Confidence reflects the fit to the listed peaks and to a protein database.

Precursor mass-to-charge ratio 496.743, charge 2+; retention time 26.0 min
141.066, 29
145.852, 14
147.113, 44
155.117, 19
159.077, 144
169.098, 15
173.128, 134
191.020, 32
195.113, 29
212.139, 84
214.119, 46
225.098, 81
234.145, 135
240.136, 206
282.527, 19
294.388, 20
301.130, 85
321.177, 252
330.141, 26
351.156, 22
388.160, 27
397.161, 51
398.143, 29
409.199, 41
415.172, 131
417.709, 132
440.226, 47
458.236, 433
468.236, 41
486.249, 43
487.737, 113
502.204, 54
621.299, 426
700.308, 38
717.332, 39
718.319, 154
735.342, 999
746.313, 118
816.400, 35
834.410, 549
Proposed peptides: {"GTVNYHSSK": 0.99}
Modifications: none | Formula: C42H65N13O15 | Matched intensity: 86% | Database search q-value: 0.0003 | Stretches of unproven order: none
Peak assignments: 141.066 b2-H2O, 147.113 y1, 159.077 b2, 214.119 int. VN, 225.098 int. HS, 234.145 y2, 240.136 b3-H2O, 301.130 int. YH, 321.177 y3, 388.160 int. YHS, 409.199 y7-NH3²⁺, 415.172 int. NYH, 417.709 y7²⁺, 440.226 y4-H2O, 458.236 y4, 468.236 y8²⁺, 487.737 parent-H2O²⁺, 502.204 int. NYHS, 621.299 y5, 717.332 y6-H2O, 718.319 y6-NH3, 735.342 y6, 816.400 y7-H2O, 834.410 y7

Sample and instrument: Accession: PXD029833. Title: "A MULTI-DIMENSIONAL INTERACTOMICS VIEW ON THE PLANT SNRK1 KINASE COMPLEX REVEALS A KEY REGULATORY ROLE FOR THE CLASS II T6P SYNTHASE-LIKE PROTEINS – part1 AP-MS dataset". The sample was sourced from Arabidopsis thaliana. Protease: trypsin.